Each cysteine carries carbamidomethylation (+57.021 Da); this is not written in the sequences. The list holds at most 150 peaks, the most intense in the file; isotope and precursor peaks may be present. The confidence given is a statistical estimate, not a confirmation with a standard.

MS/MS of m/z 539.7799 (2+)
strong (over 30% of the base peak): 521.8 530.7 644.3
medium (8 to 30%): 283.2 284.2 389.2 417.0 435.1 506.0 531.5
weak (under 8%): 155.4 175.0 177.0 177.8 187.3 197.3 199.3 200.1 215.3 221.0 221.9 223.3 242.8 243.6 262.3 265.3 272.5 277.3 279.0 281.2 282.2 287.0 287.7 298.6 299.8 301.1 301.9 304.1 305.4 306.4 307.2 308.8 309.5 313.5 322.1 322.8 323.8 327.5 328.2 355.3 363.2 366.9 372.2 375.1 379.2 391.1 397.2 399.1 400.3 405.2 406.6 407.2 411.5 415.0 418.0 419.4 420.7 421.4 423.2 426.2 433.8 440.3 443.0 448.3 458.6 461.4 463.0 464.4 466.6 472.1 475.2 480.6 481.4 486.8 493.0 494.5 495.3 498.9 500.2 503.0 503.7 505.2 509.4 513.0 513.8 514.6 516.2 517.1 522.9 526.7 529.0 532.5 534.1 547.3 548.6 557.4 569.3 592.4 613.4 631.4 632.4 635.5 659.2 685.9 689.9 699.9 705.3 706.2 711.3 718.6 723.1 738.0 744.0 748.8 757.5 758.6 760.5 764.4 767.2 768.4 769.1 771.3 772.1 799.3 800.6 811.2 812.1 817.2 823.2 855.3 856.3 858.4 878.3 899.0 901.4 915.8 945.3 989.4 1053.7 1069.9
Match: YGTIPVGESR
How sure: 99%
Explained intensity: 48%; Cleavages seen: 5 of 9; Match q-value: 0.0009; Protein: Single domain-containing protein (NPIL_338801, A0A8X6MU17); Residues: 38-47; Species: Nephila pilipes; Measured neutral mass: 1077.545 Da
Peak annotations: y6 644.3, p-H2O²⁺ 530.7, b4-H2O 417.0, b4 435.1, a4 407.2, b3 322.1, y2 262.3, y7 757.5, b3-H2O 304.1, y4 448.3, b2 221.0, y8 858.4, b4-H2O 13C 418.0, y7 13C 758.6

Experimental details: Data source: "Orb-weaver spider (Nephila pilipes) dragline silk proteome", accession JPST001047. Biological source: Nephila pilipes. Recorded for this sample: material: dragline silk. Digestion was done with trypsin. The mass spectrometer used for acquisition was LTQ Orbitrap. Fragments were measured at unit resolution, so match them within 0.5 m/z.